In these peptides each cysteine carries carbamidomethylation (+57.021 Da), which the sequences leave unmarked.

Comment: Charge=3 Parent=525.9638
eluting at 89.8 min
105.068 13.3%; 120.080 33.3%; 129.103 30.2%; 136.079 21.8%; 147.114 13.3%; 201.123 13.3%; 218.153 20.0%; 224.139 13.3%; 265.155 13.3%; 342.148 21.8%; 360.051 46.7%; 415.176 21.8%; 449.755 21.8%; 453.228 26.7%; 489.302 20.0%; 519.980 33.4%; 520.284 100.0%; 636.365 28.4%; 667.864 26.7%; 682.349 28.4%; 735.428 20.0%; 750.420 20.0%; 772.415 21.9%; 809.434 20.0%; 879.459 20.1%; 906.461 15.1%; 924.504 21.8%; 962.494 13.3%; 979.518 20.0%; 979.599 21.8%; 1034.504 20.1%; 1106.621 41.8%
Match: QLDIKVENFSIAAK (prob. 99%)
Modifications: none | Share of listed intensity explained: 53% | Bond coverage: 8 of 13 | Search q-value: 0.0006 | Neutral mass: 1574.870 Da | Order not fixed by the main ion series: Q1-L2, D3-I4, K5-V6, S10-A12
Peak assignments: 520.284: precursor-NH3+++; 1106.621: y10+; 120.080: imm. F; 129.103: y1-H2O+; 636.365: y6+; 453.228: b4-NH3+; 667.864: y12++; 879.459: y8+; 218.153: y2+; 489.302: y5+; 750.420: y7+; 809.434: b7-NH3+; 147.114: y1+; 201.123: y2-NH3+; 224.139: b2-H2O+

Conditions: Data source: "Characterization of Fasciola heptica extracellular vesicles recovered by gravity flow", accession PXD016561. The sample under study is from Fasciola hepatica. The proteins were cleaved with trypsin.